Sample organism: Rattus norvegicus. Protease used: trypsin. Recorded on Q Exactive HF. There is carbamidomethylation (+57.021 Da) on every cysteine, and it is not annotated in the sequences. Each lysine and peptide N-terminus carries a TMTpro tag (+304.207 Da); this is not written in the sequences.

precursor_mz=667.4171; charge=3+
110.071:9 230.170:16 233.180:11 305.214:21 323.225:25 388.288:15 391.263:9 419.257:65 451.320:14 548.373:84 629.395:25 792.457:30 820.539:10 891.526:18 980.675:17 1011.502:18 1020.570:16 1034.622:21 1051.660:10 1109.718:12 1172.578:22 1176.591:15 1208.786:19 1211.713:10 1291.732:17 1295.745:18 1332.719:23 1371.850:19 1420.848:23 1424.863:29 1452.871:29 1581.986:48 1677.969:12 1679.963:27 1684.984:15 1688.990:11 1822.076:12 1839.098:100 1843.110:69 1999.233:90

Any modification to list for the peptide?
No, there is none to report.

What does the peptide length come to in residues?
The peptide has 9 residues.

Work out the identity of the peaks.
y1+ +K at 451.320, y2+ +P at 548.373, y3+ +K at 980.675, y4+ +E at 1109.718, y5+ +V at 1208.786, y6+ +Y at 1371.850, y8+ +PL at 1581.986, b1+ +N at 419.257, b3+ +PL at 629.395, b4+ +Y at 792.457, b5+ +V at 891.526, b6+ +E at 1020.570, b7+ +K at 1452.871, a1+ at 391.263, int. PLYVEK at 1034.622, cleaved tag at 305.214

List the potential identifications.
NPLYVEKPK (prob. 0.99)

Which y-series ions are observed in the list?
y1, y2, y3, y4, y5, y6 and y8.

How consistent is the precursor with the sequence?
With a calculated m/z of 667.4169, the error comes to +0.3 ppm.

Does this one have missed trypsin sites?
No, none.

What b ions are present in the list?
b1, b3, b4, b5, b6 and b7.